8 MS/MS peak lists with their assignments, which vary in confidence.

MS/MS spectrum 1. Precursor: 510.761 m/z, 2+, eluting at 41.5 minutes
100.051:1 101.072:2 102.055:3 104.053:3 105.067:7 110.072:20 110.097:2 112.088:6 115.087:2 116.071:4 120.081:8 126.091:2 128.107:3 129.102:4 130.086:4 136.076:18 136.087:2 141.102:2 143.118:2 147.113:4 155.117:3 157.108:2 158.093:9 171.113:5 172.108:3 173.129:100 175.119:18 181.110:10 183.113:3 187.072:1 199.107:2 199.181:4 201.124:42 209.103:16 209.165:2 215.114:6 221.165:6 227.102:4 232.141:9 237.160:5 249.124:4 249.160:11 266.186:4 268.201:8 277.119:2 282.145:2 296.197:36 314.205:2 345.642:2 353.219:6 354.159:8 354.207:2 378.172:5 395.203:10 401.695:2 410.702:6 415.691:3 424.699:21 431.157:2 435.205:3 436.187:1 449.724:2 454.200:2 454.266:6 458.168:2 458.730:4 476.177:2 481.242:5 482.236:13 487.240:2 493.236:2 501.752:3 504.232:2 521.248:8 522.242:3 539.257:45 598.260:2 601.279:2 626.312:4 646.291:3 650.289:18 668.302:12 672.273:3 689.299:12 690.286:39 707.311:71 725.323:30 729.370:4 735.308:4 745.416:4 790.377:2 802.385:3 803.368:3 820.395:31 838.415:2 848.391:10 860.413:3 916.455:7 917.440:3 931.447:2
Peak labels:
y1	175.12
y2	232.14
y3	395.20
y4	482.24
y5	539.26
y6	650.29
y7	707.31
y7^2	354.16
y8	820.40
y8^2	410.70
b2	201.12
b3	314.21
b7	626.31
y1-H2O	157.11
y1-NH3	158.09
y2-NH3	215.11
y5-H2O	521.25
y7-H2O	689.30
y7-NH3	690.29
y7-NH3^2	345.64
y8-H2O	802.39
y8-NH3	803.37
y8-H2O^2	401.70
y9-NH3	916.46
y9-NH3^2	458.73
b2-H2O	183.11
b3-H2O	296.20
b4-H2O	353.22
a2	173.13
precursor-H2O^2	501.75
int(IG-CO)	143.12
int(IG)	171.11
int(IGE[Dehydrated])	282.15
R-NH3 immonium	112.09
Y immonium	136.08
Peptide: SLIGE[Dehydrated]GSYGR
ID confidence: about even
Lower-ranked matches: -

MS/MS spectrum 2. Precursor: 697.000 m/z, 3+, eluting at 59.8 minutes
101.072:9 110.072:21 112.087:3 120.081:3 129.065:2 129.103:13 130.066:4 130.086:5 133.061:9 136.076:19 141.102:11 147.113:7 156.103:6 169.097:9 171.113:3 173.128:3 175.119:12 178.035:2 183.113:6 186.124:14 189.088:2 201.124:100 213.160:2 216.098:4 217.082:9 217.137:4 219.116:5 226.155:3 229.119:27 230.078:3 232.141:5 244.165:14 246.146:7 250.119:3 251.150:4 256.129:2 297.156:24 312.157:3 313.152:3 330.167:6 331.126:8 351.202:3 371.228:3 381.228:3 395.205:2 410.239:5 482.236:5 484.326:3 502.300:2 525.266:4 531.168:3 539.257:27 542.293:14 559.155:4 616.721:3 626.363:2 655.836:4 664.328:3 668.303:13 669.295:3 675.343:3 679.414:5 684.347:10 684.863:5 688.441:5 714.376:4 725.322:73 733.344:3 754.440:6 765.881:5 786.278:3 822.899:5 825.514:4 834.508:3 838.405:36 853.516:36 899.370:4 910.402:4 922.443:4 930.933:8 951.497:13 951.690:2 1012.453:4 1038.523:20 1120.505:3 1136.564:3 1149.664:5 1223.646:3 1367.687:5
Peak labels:
y1	175.12
y2	232.14
y3	395.21
y4	482.24
y5	539.26
y6	668.30
y7	725.32
y8	838.41
y9	951.50
y10	1038.52
y11	1223.65
y12^2	655.84
y13	1367.69
y13^2	684.35
y14^2	765.88
y15^2	822.90
y17^2	930.93
b2	229.12
b3	330.17
y13-H2O^2	675.34
y17-NH3^2	922.44
b3-H2O	312.16
b10-H2O	1120.51
a2	201.12
int(IG)	171.11
int(TD-CO)	189.09
int(TD)	217.08
int(DN)	230.08
int(TDN)	331.13
int(SLIG)	371.23
R-NH3 immonium	112.09
Y immonium	136.08
Peptide: DITDNYGSK[Carbamidomethyl]SLIGEGSYGR
ID confidence: highly likely
Lower-ranked matches: -
Theoretical neutral mass: 2087.9760 Da | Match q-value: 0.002

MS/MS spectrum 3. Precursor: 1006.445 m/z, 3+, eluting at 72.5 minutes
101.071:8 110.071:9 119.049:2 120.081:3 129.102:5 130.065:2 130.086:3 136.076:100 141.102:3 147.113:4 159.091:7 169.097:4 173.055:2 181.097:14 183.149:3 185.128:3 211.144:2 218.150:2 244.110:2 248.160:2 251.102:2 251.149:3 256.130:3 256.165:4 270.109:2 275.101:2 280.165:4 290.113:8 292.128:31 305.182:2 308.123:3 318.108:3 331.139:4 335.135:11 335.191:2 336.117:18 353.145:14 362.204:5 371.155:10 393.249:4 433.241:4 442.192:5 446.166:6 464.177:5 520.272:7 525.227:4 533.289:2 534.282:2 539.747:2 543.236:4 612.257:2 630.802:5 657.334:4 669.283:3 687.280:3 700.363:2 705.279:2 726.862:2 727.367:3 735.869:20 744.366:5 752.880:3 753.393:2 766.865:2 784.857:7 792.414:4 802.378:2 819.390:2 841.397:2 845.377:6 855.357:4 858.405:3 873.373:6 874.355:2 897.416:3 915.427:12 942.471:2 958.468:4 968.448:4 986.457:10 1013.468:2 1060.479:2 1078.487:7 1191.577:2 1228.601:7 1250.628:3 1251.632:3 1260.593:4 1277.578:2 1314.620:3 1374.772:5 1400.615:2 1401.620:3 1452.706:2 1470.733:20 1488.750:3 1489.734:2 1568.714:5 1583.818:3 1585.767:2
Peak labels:
y1	147.11
y2	218.15
y3	305.18
y4	362.20
y5	433.24
y6	520.27
y7	657.33
y8	744.37
y9	858.41
y10	915.43
y11	1078.49
y11^2	539.75
y12	1191.58
y15	1568.71
y15^2	784.86
y16^2	841.40
y25^2	1277.58
b2	173.06
b3	336.12
b4	464.18
b27^2	1400.62
y1-H2O	129.10
y1-NH3	130.09
y10-H2O	897.42
y11-H2O	1060.48
y13-H3PO4	1260.59
y13-H3PO4^2	630.80
y15-H3PO4	1470.73
y15-H3PO4^2	735.87
y16-H3PO4	1583.82
y16-H3PO4^2	792.41
y25-H3PO4^2	1228.60
b3-H2O	318.11
b4-H2O	446.17
a3	308.12
int(PA-CO)	141.10
int(PA)	169.10
int(LP-CO)	183.15
int(LP)	211.14
int(GW)	244.11
int(PAS)	256.13
int(YQ)	292.13
int(SGW)	331.14
int(YGN)	335.14
int(PASD)	371.16
int(PASDA)	442.19
int(PASDAT)	543.24
Q immonium	101.07
H immonium	110.07
Y immonium	136.08
W immonium	159.09
Peptide: GDYQPASDATSGWLPLS[Phospho]LYGNSHSAGSAK
ID confidence: almost certain
Lower-ranked matches: -
Theoretical neutral mass: 3016.3240 Da | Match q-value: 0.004

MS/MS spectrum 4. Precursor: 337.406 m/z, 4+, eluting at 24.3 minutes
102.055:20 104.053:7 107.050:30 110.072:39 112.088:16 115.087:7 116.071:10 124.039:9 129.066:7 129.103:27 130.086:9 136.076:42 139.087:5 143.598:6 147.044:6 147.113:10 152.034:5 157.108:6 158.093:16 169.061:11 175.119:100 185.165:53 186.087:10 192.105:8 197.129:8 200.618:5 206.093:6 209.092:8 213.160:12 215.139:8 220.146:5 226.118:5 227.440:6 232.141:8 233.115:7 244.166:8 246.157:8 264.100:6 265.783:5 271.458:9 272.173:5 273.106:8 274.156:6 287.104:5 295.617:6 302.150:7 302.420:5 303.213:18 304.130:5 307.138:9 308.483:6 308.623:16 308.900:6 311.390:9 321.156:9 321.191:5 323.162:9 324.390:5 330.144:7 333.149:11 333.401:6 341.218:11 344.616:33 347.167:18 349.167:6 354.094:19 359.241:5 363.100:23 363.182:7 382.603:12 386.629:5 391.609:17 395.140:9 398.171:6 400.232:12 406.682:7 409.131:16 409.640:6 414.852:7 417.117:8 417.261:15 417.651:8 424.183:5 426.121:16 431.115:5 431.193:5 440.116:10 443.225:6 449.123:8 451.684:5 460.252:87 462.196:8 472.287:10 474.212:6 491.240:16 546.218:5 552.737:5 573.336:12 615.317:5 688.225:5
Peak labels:
y1	175.12
y2	303.21
y3	417.26
y6^2	406.68
y6^3	271.46
y8^2	552.74
b5	688.23
b5^2	344.62
y1-H2O	157.11
y1-NH3	158.09
y2-NH3^2	143.60
y3-NH3	400.23
y3-NH3^2	200.62
y5-H2O^2	321.19
y6-NH3^2	398.17
y7-H2O^2	462.20
b2-NH3	226.12
precursor-NH3^4	333.15
E immonium	102.06
R-NH3 immonium	112.09
Y immonium	136.08
precursor-NH3^4 13C	333.40
Peptide: NKYEDEINKR with a calcium ion in place of two protons (+37.947 Da); the site is not settled
ID confidence: highly likely
Lower-ranked matches: -

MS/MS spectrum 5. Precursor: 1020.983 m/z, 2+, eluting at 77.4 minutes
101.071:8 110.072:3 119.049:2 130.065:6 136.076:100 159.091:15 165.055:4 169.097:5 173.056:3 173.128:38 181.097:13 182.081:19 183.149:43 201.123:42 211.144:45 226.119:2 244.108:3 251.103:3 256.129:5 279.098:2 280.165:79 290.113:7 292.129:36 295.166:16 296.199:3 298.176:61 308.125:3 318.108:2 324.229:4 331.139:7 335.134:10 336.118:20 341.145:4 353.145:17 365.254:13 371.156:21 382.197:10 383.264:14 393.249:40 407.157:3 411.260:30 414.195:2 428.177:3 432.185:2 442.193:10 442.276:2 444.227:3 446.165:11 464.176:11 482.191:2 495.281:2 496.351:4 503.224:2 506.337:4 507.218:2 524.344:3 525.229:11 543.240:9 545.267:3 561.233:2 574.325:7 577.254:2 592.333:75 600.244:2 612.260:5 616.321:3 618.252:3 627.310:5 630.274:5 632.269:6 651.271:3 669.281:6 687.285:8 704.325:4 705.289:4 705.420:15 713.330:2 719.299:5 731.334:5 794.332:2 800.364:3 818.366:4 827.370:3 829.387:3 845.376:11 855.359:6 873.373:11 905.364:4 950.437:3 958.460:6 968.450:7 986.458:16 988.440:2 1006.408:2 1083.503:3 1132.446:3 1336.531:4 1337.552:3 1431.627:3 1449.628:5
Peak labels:
y1	182.08
y2	295.17
y3	382.20
y4	495.28
y5	592.33
y6	705.42
b2	173.06
b3	336.12
b4	464.18
b5	561.23
b6	632.27
b7	719.30
b9	905.36
b10	1006.41
b13	1336.53
b14	1449.63
y5-H2O	574.33
b3-H2O	318.11
b4-H2O	446.17
b12-H2O	1132.45
b14-H2O	1431.63
a3	308.13
int(PAS)	256.13
int(PLS-H2O)	280.17
int(PLS)	298.18
int(LPL)	324.23
int(SGW)	331.14
int(PASD)	371.16
int(DYQ)	407.16
int(LPLS)	411.26
int(TSGW)	432.19
int(PASDA)	442.19
int(SGWL)	444.23
int(PASDAT)	543.24
Q immonium	101.07
Y immonium	136.08
W immonium	159.09
Peptide: GDYQPASDATSGWLPLSLY
ID confidence: almost certain
Lower-ranked matches: -
Theoretical neutral mass: 2039.9476 Da | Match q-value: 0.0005

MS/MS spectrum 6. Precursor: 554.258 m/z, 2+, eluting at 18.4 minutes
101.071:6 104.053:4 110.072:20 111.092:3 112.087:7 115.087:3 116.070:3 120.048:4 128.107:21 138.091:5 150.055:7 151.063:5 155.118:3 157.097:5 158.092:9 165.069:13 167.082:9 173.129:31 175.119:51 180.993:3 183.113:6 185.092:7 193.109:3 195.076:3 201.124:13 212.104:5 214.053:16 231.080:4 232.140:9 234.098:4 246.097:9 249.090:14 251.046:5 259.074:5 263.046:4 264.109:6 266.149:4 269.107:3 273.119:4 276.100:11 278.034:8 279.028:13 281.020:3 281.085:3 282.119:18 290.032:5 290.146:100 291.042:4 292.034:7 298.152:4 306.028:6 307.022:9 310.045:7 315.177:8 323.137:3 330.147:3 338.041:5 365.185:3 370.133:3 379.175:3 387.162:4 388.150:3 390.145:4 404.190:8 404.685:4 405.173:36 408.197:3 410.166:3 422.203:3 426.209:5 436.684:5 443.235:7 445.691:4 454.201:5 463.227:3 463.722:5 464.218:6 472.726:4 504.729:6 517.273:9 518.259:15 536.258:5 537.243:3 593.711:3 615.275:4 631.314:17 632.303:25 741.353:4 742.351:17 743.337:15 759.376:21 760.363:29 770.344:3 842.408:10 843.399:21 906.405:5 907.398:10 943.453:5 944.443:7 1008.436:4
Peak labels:
y1	175.12
y2	290.15
y3	405.17
y4	518.26
y5	632.30
y6	760.36
y7	907.40
y7^2	454.20
y8	1008.44
y8^2	504.73
b2	201.12
y1-NH3	158.09
y2-NH3	273.12
y3-H2O	387.16
y3-NH3	388.15
y5-NH3	615.28
y6-H2O	742.35
y6-NH3	743.34
y7-CH4SO	843.40
y7-CH4SO^2	422.20
y7-NH3^2	445.69
y8-CH4SO	944.44
y8-CH4SO^2	472.73
b2-H2O	183.11
b3-H2O	330.15
a2	173.13
int(TM[Oxidation]-H2O)	231.08
int(TM[Oxidation])	249.09
int(M[Oxidation]Q)	276.10
int(M[Oxidation]QN)	390.15
Q immonium	101.07
M immonium	104.05
R-NH3 immonium	112.09
Peptide: VTM[Oxidation]QNLN[Deamidated]DR
ID confidence: highly likely
Lower-ranked matches: -
Theoretical neutral mass: 1106.5026 Da | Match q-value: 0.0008

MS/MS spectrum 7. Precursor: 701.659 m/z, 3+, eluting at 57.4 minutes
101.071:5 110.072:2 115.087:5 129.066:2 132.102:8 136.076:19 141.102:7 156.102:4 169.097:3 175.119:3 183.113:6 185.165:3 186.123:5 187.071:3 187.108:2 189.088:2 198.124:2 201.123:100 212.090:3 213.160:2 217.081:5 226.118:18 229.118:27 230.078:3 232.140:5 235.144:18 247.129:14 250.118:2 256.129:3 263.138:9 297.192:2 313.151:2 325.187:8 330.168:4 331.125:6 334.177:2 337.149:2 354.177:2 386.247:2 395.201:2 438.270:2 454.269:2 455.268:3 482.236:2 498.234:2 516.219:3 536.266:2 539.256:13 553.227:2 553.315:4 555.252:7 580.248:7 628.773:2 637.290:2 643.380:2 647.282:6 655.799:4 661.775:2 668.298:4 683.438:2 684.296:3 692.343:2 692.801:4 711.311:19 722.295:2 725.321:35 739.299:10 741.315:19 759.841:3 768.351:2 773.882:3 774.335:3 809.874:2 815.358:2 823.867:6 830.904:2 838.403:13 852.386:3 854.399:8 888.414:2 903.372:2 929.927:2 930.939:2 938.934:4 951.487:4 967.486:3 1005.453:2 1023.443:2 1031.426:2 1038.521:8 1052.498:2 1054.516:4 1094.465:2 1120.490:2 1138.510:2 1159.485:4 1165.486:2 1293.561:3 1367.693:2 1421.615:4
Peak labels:
y1	175.12
y2	232.14
y3	395.20
y4	482.24
y5	539.26
y6	668.30
y7	725.32
y8	838.40
y9	951.49
y10	1038.52
Y immonium	136.08
Peptide: KEATDDFGSNSLIGEGSYGR
ID confidence: almost certain
Lower-ranked matches: -
Theoretical neutral mass: 2101.9552 Da | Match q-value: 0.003

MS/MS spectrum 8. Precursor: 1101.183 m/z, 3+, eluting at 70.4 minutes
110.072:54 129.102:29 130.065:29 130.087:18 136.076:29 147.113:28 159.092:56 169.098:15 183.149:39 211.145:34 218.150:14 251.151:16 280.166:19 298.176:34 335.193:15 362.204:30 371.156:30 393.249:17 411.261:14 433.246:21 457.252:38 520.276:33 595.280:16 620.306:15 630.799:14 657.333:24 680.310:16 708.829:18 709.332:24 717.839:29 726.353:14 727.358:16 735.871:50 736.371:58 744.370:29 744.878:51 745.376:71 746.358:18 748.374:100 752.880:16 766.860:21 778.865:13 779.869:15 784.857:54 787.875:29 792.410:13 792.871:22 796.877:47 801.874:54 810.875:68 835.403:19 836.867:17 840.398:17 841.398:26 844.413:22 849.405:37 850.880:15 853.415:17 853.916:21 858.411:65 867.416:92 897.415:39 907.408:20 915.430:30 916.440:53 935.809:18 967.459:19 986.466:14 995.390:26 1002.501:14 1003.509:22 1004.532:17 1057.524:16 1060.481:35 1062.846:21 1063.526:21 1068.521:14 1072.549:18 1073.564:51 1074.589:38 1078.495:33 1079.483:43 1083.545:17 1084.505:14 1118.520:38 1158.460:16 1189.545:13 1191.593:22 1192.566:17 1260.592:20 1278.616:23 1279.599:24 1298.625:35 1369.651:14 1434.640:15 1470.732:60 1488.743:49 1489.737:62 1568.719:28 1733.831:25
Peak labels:
y1	147.11
y2	218.15
y4	362.20
y5	433.25
y6	520.28
y7	657.33
y10	995.39
y11	1158.46
y15	1568.72
y15^2	784.86
y16^2	841.40
b4	457.25
b5	620.31
b6	748.37
b9	1003.51
b10	1118.52
b11	1189.55
b11^2	595.28
b14	1434.64
b14^2	717.84
b15^2	810.88
b16	1733.83
b16^2	867.42
b20^2	1072.55
y1-H2O	129.10
y1-NH3	130.09
y8-H3PO4	726.35
y9-H3PO4	840.40
y10-H3PO4	897.42
y11-H3PO4	1060.48
y13-H3PO4	1260.59
y13-H3PO4^2	630.80
y15-H3PO4	1470.73
y15-H3PO4^2	735.87
y16-H3PO4^2	792.41
b9-NH3	986.47
b13-H2O^2	680.31
b14-H2O^2	708.83
b14-NH3^2	709.33
b15-H2O^2	801.87
b16-H2O^2	858.41
b20-H2O^2	1063.53
precursor-H3PO4^3	1068.52
int(PA)	169.10
int(LP-CO)	183.15
int(LP)	211.15
int(PLS-H2O)	280.17
int(PLS)	298.18
int(PASD)	371.16
int(LPLS)	411.26
H immonium	110.07
Y immonium	136.08
W immonium	159.09
y15-H3PO4^2 13C	736.37
Peptide: KRGDYQPASDATSGWLPLSLYGNS[Phospho]HSAGSAK
ID confidence: highly likely
Lower-ranked matches: KRGDYQPASDATSGWLPLS[Phospho]LYGNSHSAGSAK, less likely
Theoretical neutral mass: 3300.5201 Da

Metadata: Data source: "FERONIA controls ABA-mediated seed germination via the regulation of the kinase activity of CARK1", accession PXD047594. Species sampled: Arabidopsis thaliana. IP pull-down proteins on beads denatured in GdmCl, filter-aided trypsin digestion (10 kDa), C18 stage-tip desalting; nanoLC C18 90 min gradient on Q Exactive HF-X, positive DDA top-20 HCD. Conditions of this sample: material: immunoprecipitated protein; extract: immunoprecipitation, tryptic digest. Cleavage enzyme: trypsin. Precursors were fragmented using HCD.